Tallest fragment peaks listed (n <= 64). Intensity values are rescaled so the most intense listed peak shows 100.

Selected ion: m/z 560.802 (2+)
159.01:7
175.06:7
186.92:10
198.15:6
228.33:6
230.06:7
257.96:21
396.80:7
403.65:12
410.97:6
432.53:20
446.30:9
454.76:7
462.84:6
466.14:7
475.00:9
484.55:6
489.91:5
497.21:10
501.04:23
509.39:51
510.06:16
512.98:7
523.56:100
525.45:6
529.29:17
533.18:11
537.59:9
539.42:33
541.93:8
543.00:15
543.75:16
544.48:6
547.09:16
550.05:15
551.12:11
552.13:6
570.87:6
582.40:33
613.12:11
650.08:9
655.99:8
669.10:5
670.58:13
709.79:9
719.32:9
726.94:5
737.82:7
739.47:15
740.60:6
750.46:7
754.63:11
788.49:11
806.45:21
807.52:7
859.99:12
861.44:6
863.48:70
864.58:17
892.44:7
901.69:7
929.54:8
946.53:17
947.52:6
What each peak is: [(175.06, "y2 +VG"), (539.42, "y6"), (806.45, "y9 +PGL"), (403.65, "y9 2+"), (863.48, "y10 +G"), (432.53, "y10 2+"), (525.45, "y11 2+ +W"), (582.40, "b6"), (719.32, "b7 +H"), (946.53, "b10 +GGI"), (523.56, "b11 2+ +V"), (788.49, "y9-H2O"), (230.06, "a2"), (159.01, "immonium W"), (807.52, "y9 isotope"), (864.58, "y10 isotope"), (947.52, "b10 isotope")]
Rank 1: AWGPGLHGGIVG (99%)
Calculated mass: 1119.5825 Da
Share of listed intensity explained: 44%
Protein match: Filamin-B (FLNB, O75369)
Location: 554-565
Precursor neutral mass: 1119.589 Da
Termini: one end was not made by the enzyme

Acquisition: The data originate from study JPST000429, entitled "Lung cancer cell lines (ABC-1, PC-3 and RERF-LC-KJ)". Sample origin: Homo sapiens. The sample: strain: ABC-1; material: cells; health: lung adenocarcinoma. The proteins had been digested by trypsin. MS2 spectra: CID, acquired on LTQ Orbitrap. Expect fragment mass errors of up to 0.5 m/z.